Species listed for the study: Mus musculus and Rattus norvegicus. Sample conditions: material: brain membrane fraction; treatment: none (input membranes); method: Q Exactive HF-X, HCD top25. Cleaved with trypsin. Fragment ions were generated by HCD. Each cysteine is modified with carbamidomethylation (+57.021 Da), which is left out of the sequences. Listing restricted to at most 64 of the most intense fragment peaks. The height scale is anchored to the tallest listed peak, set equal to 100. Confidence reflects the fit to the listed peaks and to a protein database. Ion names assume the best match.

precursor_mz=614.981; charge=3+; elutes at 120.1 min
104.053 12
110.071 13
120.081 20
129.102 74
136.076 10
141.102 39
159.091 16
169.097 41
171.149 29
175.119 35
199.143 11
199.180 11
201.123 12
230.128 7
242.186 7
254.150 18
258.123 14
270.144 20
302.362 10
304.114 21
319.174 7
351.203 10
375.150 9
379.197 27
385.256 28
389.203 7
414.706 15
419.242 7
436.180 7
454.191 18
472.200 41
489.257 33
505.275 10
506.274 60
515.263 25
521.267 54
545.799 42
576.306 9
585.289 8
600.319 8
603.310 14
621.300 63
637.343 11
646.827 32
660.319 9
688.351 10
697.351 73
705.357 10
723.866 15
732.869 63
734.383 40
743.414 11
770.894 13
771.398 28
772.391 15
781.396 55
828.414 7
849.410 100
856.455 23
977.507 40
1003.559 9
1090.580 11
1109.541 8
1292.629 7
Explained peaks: 175.119 y1, 419.242 y3, 506.274 y4, 621.300 y5, 734.383 y6, 849.410 y7, 977.507 y8, 489.257 y8²⁺, 1090.580 y9, 545.799 y9²⁺, 603.310 y10²⁺, 646.827 y11²⁺, 697.351 y12²⁺, 732.869 y13²⁺, 781.396 y14²⁺, 521.267 y14³⁺, 379.197 b4, 1109.541 b11, 688.351 y12-H2O²⁺, 723.866 y13-H2O²⁺, 772.391 y14-H2O²⁺, 254.150 a3, 351.203 a4, 141.102 int. PA-CO, 169.097 int. PA, 201.123 int. SL, 242.186 int. IK, 270.144 int. PAT, 304.114 int. TSD, 375.150 int. ATSD, 472.200 int. PATSD, 585.289 int. PATSDI, 104.053 immonium M
Ranked matches:
  [Gln->pyro-Glu]-QGLPATSDIKDIDSLMR: high
Theoretical neutral mass: 1841.9193 Da
Share of listed intensity explained: 69%
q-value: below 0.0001
Observed mass: 1841.921 Da
Order not fixed by the main ion series: Q1-L3, L15-M16